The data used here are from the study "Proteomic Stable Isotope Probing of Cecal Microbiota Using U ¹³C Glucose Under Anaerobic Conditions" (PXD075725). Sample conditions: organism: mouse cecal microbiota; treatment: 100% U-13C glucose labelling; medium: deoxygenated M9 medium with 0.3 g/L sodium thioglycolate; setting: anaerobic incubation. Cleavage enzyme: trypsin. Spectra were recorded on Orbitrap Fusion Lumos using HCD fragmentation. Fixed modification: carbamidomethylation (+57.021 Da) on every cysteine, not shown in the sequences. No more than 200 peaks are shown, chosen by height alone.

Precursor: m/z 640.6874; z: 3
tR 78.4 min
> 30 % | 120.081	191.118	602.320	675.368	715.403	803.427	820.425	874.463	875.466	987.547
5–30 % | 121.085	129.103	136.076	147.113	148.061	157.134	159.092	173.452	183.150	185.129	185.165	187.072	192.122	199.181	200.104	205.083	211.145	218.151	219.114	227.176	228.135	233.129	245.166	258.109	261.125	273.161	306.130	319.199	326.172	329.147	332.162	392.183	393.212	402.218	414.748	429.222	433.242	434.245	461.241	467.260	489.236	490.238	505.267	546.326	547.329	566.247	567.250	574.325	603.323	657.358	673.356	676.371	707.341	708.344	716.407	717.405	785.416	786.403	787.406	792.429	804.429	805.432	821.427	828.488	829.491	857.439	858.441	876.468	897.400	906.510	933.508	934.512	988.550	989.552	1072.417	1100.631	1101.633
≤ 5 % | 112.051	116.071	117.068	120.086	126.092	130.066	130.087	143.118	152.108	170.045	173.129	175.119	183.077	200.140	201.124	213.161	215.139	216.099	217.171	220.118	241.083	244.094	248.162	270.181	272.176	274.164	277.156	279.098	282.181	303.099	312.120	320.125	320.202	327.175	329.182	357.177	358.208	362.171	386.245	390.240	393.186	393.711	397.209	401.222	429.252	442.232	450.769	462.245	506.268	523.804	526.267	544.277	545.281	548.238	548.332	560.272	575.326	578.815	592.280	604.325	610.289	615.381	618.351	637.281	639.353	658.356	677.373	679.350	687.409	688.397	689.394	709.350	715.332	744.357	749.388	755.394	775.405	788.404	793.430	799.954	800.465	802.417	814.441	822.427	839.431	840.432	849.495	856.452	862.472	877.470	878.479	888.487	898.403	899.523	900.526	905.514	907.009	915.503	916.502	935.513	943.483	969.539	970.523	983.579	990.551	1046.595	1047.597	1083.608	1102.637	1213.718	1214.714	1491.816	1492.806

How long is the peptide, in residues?
17 residues in total.

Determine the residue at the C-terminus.
Lysine, written K.

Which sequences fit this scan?
1. FAPIDYILIAQELNTAK, probability 0.99

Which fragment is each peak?
imm. F (120.081); imm. F isotope (121.085); y1-H2O (129.103); y1-NH3 (130.087); imm. Y (136.076); y1 (147.113); internal IA-CO (157.134); internal PI-CO (183.150); internal IA (185.129); a2 (191.118); a2 isotope (192.122); internal IL-CO (199.181); internal AQ (200.104); y2-H2O (200.140); y2-NH3 (201.124); internal PI (211.145); internal NT (216.099); y2 (218.151); b2 (219.114); b2 isotope (220.118); internal IL (227.176); internal LN (228.135); internal QE (258.109); internal YI (277.156); internal DY (279.098); internal API (282.181); y3 (319.199); y3 isotope (320.202); internal PID (326.172); internal PID isotope (327.175); internal AQE (329.147); y6-H2O^2 (329.182); internal ELN (357.177); internal YIL (390.240); internal IDY (392.183); internal IDY isotope (393.186); y7-H2O^2 (393.212); y7-H2O^2 isotope (393.711); internal APID (397.209); y7^2 (402.218); y8-NH3^2 (429.222); b4 (429.252); y4 (433.242); y4 isotope (434.245); internal IAQE (442.232); internal PIDY (489.236); internal PIDY isotope (490.238); internal IDYI (505.267); internal IDYI isotope (506.268); b5-H2O (526.267); b5 (544.277); b5 isotope (545.281); y5 (546.326); y5 isotope (547.329); y5 2nd isotope (548.332); internal PIDYI (602.320); internal PIDYI isotope (603.323); internal PIDYI 2nd isotope (604.325); y6-H2O (657.358); y6-H2O isotope (658.356); y6 (675.368); y6 isotope (676.371); y6 2nd isotope (677.373); a6 (679.350); b6 (707.341); b6 isotope (708.344); b6 2nd isotope (709.350); internal PIDYIL (715.403); internal PIDYIL isotope (716.407); internal PIDYIL 2nd isotope (717.405); y7-H2O (785.416); y7-NH3 (786.403); y7-NH3 isotope (787.406); y7-NH3 2nd isotope (788.404); a7 (792.429); a7 isotope (793.430); b7-H2O (802.417); y7 (803.427); y7 isotope (804.429); y7 2nd isotope (805.432); b7 (820.425); b7 isotope (821.427); b7 2nd isotope (822.427); y8-H2O (856.452); y8-NH3 (857.439); y8-NH3 isotope (858.441); y8 (874.463); y8 isotope (875.466); y8 2nd isotope (876.468); y8 3rd isotope (877.470); a8 (905.514); b8-H2O (915.503); b8-H2O isotope (916.502); b8 (933.508); b8 isotope (934.512); b8 2nd isotope (935.513); y9-H2O (969.539); y9-NH3 (970.523); y9 (987.547); y9 isotope (988.550); y9 2nd isotope (989.552); y9 3rd isotope (990.551); b9 (1046.595); b9 isotope (1047.597); y10-NH3 (1083.608); y10 (1100.631); y10 isotope (1101.633); y10 2nd isotope (1102.637); y11 (1213.718); y11 isotope (1214.714); y13 (1491.816)

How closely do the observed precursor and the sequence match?
The error is 0.0 ppm, given a calculated m/z of 640.6874.

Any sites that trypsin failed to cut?
No missed sites.